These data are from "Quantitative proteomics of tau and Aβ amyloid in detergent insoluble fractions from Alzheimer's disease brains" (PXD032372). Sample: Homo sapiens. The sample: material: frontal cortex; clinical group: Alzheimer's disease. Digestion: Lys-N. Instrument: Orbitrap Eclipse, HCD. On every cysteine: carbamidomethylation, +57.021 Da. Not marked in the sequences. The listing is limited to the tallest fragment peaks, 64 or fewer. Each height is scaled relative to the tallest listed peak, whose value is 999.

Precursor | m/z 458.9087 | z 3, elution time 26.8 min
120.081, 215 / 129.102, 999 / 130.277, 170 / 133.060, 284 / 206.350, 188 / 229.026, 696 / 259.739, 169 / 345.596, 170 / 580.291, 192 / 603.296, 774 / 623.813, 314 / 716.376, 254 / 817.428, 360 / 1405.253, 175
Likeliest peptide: KSGGDLTLHYRQ
ID confidence: high
Mods: none | Chemical formula: C59H95N19O19 | Calculated monoisotopic mass: 1373.7052 Da | Mass error: -0.6 ppm | Cleavages seen: 5 of 11 | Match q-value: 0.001 | Species: Homo sapiens | Order not fixed by the main ion series: G3-L6, H9-Q12
Annotation: 580.29 -> y10++, 603.30 -> y4, 623.81 -> y11++, 716.38 -> y5, 817.43 -> y6